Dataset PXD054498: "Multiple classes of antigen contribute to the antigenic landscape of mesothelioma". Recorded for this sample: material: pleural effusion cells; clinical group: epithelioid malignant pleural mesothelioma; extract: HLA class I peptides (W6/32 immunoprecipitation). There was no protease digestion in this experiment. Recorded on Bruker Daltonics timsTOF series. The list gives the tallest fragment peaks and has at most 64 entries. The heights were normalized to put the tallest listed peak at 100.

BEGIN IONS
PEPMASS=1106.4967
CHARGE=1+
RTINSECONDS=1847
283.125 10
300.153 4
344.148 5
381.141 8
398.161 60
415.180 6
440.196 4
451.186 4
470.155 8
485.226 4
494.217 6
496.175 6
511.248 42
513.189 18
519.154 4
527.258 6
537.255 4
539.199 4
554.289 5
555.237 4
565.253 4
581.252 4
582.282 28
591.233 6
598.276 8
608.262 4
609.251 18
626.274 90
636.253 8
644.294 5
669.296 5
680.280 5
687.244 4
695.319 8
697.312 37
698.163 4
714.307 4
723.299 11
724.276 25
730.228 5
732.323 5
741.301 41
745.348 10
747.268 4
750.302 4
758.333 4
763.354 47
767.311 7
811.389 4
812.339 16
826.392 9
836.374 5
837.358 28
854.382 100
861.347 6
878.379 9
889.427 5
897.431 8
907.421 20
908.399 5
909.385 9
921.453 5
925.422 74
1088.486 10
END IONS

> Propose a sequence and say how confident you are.
DLDPNADLAY
Probability correct: 0.99

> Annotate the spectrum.
300.15 -> ADL internal | 344.15 -> b3 | 398.16 -> DPNA internal | 511.25 -> PNADL internal | 555.24 -> b5 | 582.28 -> PNADLA internal | 598.28 -> a6 | 608.26 -> b6-18 | 609.25 -> b6-17 | 626.27 -> b6 | 723.30 -> b7-18 | 724.28 -> b7-17 | 741.30 -> b7 | 745.35 -> y7-18 | 763.35 -> y7 | 826.39 -> a8 | 836.37 -> b8-18 | 837.36 -> b8-17 | 854.38 -> b8 | 861.35 -> y8-17 | 878.38 -> y8 | 897.43 -> a9 | 907.42 -> b9-18 | 908.40 -> b9-17 | 925.42 -> b9 | 1088.49 -> precursor-18